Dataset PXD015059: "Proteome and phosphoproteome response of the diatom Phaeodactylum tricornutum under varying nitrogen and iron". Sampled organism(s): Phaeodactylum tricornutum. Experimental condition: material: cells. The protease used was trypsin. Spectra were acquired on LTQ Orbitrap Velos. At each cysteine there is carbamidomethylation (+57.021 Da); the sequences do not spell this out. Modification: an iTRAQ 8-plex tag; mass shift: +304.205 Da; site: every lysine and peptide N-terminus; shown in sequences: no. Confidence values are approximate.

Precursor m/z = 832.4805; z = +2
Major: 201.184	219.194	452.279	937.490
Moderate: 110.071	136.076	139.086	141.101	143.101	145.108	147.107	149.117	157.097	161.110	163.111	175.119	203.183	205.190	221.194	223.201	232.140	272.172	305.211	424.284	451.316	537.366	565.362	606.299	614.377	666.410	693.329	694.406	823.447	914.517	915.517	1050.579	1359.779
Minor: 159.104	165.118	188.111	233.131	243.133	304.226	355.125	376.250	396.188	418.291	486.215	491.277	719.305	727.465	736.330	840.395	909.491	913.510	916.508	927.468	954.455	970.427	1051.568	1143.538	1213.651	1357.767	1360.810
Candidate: FLEENLYK, probability 99%
Modified residues: only the fixed ones
Elemental formula: C64[13C]14H122N16[15N]2O21
Calculated monoisotopic mass: 1662.9442 Da
Mass error: +1.3 ppm
Bonds covered: 7 of 7
Protein match: Uncharacterized protein (PTTT1_LOCUS32758, A0A8J9SCQ9)
Order taken from the database: none
Annotated peaks:
452.279 → b1
937.490 → b5
451.316 → y1
694.406 → b3
305.211 → intact tag
565.362 → b2
424.284 → a1
136.076 → imm Y
614.377 → y2
823.447 → b4
1050.579 → b6
537.366 → a2
666.410 → a3
727.465 → y3
909.491 → a5
486.215 → internal LEEN